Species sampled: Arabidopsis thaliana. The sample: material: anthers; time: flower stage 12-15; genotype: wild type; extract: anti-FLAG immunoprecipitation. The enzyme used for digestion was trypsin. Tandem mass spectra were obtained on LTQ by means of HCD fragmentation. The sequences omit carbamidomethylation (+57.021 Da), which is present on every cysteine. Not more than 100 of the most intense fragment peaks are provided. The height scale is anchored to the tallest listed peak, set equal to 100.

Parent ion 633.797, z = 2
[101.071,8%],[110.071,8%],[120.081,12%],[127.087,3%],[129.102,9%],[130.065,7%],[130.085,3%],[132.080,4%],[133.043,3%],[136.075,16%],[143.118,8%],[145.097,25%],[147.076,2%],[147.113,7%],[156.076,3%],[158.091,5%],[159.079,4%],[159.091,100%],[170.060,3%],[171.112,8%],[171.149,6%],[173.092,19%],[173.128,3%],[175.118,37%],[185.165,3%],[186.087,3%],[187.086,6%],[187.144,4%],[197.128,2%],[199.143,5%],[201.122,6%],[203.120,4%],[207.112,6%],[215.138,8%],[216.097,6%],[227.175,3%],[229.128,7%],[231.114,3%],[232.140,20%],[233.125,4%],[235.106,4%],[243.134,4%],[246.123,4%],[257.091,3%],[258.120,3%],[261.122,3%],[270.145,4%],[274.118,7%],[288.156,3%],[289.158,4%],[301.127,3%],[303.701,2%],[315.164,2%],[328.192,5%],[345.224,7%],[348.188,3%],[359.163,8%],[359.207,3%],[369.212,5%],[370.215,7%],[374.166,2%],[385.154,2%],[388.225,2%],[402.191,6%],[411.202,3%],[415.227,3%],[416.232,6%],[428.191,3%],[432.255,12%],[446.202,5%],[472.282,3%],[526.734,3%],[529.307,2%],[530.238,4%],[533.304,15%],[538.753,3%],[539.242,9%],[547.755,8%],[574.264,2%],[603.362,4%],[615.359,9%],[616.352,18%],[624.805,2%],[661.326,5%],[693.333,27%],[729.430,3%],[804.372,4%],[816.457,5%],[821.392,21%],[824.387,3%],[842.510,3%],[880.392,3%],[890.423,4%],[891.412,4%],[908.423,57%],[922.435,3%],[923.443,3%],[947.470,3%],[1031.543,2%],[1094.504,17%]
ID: TAWSQCTSIGR
Probability: 0.99
Modified residues: only the fixed ones
Theoretical neutral mass: 1265.5823 Da
Bonds covered: 9 of 10
Order not fixed by the main ion series: T1-A2
Fragment ions: immonium Q = 101.071; immonium C(cam) = 133.043; internal IG-CO = 143.118; a2 = 145.097; y1-NH3 = 158.091; immonium W = 159.091; internal IG = 171.112; b2 = 173.092; internal SI-CO = 173.128; y1 = 175.118; internal SI = 201.122; internal SQ = 216.097; y2 = 232.140; internal WS-CO = 246.123; internal WS = 274.118; y3 = 345.224; y7-H2O++ = 402.191; y7++ = 411.202; y4-NH3 = 415.227; b4-H2O = 428.191; y4 = 432.255; b4 = 446.202; y5 = 533.304; y9-H2O++ = 538.753; y9-NH3++ = 539.242; y9++ = 547.755; b5 = 574.264; y6 = 693.333; y7-NH3 = 804.372; y7 = 821.392; y8 = 908.423; y9 = 1094.504